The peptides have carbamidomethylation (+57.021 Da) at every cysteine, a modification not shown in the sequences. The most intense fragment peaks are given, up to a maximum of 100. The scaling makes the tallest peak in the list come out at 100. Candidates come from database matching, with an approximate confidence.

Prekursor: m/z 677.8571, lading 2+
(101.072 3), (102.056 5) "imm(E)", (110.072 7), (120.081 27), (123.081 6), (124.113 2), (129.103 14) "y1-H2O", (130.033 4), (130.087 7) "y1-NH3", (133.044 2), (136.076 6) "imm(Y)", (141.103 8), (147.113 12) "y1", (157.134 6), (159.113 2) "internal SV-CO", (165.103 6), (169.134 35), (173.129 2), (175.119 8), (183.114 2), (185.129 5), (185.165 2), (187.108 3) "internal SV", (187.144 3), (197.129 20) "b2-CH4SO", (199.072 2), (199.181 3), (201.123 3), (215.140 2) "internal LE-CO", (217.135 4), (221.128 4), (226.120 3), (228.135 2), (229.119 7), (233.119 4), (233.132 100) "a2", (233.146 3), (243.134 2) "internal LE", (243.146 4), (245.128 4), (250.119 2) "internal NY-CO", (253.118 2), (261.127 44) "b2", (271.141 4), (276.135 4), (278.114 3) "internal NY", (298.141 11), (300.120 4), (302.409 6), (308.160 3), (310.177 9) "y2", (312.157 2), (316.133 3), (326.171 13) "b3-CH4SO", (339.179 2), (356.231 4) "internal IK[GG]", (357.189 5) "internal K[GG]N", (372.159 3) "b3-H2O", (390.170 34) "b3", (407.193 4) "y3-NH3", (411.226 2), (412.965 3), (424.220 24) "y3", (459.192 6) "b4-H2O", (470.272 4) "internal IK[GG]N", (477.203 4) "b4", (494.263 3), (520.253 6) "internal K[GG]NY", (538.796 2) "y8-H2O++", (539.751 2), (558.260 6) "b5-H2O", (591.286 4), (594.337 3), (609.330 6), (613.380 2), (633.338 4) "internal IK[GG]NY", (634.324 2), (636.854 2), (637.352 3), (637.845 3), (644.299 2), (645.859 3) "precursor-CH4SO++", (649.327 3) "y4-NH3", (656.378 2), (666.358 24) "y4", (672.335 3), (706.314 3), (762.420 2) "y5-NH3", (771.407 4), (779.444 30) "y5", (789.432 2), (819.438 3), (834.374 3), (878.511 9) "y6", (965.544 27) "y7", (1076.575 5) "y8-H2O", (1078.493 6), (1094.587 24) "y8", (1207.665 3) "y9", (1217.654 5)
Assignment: M[Oxidation]LESVIK[GG]NYK, probability 99%
Calculated mass: 1353.6962 Da | Bond coverage: 9 of 9 | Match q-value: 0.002 | Neutral mass: 1353.700 Da | Specificity: one end was not made by the enzyme | Residues the ladder does not order: none

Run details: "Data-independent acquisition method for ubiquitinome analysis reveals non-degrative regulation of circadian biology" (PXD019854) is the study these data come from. The biological material was derived from Homo sapiens. Experimental condition: strain: U2OS; material: cells; treatment: MG132 (proteasome inhibitor); dose: 10 µM; time: 4 h; medium: DMEM with 10% fetal bovine serum; extract: diGly (K-ε-GG) antibody enrichment; fraction: pool P2. Digestion enzyme: trypsin. Fragmentation: HCD; instrument: Q Exactive.